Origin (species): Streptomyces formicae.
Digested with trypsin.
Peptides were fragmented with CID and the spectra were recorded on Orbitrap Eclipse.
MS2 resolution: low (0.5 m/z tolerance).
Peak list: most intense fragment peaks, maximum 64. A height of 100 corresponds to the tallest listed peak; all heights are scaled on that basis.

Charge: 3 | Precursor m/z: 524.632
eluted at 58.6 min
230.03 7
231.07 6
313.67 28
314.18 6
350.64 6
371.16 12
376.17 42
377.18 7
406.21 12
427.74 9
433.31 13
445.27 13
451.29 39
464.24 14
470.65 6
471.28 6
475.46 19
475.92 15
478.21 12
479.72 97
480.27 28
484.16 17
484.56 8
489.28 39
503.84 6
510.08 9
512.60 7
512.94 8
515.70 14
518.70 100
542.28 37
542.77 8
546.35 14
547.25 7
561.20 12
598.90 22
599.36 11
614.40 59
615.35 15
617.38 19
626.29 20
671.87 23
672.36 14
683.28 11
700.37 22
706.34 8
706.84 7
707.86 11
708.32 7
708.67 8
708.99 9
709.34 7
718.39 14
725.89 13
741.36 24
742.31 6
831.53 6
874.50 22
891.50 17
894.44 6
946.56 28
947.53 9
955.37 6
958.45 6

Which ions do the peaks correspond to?
376.17: y4; 489.28: y5; 626.29: y6; 313.67: y6++; 741.36: y7; 371.16: y7++; 427.74: y8++; 955.37: y9; 478.21: y9++; 433.31: b1; 546.35: b2; 617.38: b3; 718.39: b4; 831.53: b5; 946.56: b6; 542.28: b7++; 598.90: b8++; 471.28: y5-H2O; 700.37: b4-H2O; 518.70: precursor-H2O+++; 377.18: y4 isotope; 547.25: b2 isotope; 742.31: y7 isotope; 947.53: b6 isotope

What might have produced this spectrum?
[+304.2071]-QIATLDHLSGGR (99%)